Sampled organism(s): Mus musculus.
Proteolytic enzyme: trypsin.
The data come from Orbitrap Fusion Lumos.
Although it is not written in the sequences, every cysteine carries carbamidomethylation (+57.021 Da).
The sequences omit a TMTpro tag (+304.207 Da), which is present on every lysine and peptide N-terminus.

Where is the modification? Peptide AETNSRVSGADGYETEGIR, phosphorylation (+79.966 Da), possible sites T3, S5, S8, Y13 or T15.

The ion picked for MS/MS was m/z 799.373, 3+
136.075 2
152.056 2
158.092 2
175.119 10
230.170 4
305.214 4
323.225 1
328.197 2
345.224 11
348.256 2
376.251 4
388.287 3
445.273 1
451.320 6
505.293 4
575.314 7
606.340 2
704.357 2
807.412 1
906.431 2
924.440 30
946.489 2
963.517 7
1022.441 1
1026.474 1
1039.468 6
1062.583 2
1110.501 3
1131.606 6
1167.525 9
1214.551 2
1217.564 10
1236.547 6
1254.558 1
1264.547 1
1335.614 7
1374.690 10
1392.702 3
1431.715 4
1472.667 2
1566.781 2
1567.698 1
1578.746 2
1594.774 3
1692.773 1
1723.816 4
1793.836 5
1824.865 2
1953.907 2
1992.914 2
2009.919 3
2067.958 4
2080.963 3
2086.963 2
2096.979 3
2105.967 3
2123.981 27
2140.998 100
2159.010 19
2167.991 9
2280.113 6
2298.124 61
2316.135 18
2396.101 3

The peptide is AETNSRVS(+79.97)GADGYETEGIR, with the modification on S8. Ion evidence (b5 at 807.412, b6 at 963.517 and b7 at 1062.583) fits S8, not S5. S8 accounts for b3 at 606.340, b6 at 963.517 and b7 at 1062.583, which T3 cannot do. Localization to S8 is in line with y8 at 924.440, y9 at 1039.468 and y11 at 1167.525; localization to Y13 is not.

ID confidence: very high
Fragment annotation: immonium Y 136.075; y1-NH3 158.092; y1 175.119; cleaved tag 305.214; y3-NH3 328.197; y3 345.224; a1 348.256; b1 376.251; b2 505.293; y5 575.314; b3 606.340; y6 704.357; b5 807.412; y8-H2O 906.431; y8 924.440; b6-NH3 946.489; b6 963.517; y9-NH3 1022.441; y9 1039.468; b7 1062.583; y10 1110.501; b8-H3PO4 1131.606; y11 1167.525; y12-H3PO4 1236.547; y13-H3PO4 1335.614; b11-H3PO4 1374.690; b12-H3PO4 1431.715; b11 1472.667; y15-H3PO4 1578.746; b13-H3PO4 1594.774; b14-H3PO4 1723.816; y17-H3PO4 1793.836; b15-H3PO4 1824.865; b16-H3PO4 1953.907; prec 2396.101